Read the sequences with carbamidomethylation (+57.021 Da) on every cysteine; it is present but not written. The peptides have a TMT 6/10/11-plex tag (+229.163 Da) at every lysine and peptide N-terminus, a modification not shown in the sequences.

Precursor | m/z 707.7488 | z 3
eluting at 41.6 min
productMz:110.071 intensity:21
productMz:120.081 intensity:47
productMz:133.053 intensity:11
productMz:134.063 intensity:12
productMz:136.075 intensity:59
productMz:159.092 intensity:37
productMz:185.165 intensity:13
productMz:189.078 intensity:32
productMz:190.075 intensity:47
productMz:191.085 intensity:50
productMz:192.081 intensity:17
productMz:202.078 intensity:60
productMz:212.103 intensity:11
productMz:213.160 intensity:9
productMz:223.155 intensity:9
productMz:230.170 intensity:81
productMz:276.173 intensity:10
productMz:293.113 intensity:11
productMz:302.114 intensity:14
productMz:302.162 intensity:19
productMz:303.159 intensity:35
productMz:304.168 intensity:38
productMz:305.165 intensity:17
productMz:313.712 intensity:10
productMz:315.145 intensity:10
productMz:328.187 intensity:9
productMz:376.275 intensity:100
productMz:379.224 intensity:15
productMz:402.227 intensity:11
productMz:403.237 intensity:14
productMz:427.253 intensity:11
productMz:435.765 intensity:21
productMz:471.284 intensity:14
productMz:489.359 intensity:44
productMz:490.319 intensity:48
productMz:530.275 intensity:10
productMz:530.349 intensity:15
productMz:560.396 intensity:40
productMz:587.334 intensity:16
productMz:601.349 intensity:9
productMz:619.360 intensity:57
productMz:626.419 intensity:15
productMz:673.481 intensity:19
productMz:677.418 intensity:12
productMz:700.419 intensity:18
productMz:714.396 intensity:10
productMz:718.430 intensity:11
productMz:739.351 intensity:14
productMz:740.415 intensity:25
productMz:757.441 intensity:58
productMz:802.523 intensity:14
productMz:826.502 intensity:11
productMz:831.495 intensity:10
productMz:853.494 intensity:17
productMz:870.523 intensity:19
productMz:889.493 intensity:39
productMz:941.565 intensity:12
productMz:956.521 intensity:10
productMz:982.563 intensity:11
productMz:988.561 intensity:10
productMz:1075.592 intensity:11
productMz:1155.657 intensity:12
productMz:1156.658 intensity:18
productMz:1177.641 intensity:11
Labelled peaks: 136.075: imm. Y; 230.170: whole tag; 376.275: y1; 427.253: int ELAL; 489.359: y2; 560.396: y3; 587.334: b4; 673.481: y4; 700.419: b5; 740.415: b6-17; 757.441: b6; 802.523: y5; 853.494: b7-17; 870.523: b7; 941.565: b8; 1156.658: b11
Assignment: ASQALGIASGAYELALK - near certain, 99%
Modifications: only the fixed ones
Error: -0.1 ppm
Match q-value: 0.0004
Cleavage: one end was not made by the enzyme

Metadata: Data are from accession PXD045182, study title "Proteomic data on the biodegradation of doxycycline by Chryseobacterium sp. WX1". Organism(s): Chryseobacterium sp. P567. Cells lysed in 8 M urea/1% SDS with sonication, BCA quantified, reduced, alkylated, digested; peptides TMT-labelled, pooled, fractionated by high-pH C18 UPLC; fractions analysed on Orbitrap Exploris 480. Experimental condition: strain: WX1; material: cells; time: 24 h; medium: doxycycline degradation medium. The proteins were cleaved with trypsin. Acquisition details: instrument Orbitrap Exploris 480, fragmentation HCD.